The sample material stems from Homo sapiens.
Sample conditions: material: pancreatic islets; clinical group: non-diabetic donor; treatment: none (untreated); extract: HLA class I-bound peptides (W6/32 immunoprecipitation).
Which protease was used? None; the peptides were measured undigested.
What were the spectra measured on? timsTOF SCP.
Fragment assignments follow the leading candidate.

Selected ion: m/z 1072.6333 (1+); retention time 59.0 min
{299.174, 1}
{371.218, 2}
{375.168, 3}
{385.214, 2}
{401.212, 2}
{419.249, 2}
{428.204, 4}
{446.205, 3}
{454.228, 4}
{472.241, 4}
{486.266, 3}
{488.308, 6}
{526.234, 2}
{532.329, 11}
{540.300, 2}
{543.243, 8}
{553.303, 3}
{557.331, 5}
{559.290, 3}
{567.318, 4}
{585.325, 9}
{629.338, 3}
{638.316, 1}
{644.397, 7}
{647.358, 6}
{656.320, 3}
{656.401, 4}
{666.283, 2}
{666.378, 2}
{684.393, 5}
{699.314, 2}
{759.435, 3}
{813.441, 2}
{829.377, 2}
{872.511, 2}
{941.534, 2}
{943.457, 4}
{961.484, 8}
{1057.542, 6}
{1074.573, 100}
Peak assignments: y4+ at 488.308; y6+ +GV at 644.397; y7+ +D at 759.435; y8+ +L at 872.511; b6+ at 585.325; b7+ +V at 684.393; b8+ +E at 813.441; b9+ +K at 941.534; b6-H2O+ at 567.318; b7-H2O+ at 666.378; a6+ at 557.331; a7+ at 656.401
Plausible peptides:
1. SLLDGVVEKL (prob. 0.99)
Modifications: none; Chemical formula: C48H85N11O16; Explained intensity: 21%; Bonds covered: 7 of 9; Protein's organism: Homo sapiens; Observed mass: 1071.626 Da; Stretches of unproven order: S1-L2, G5-V6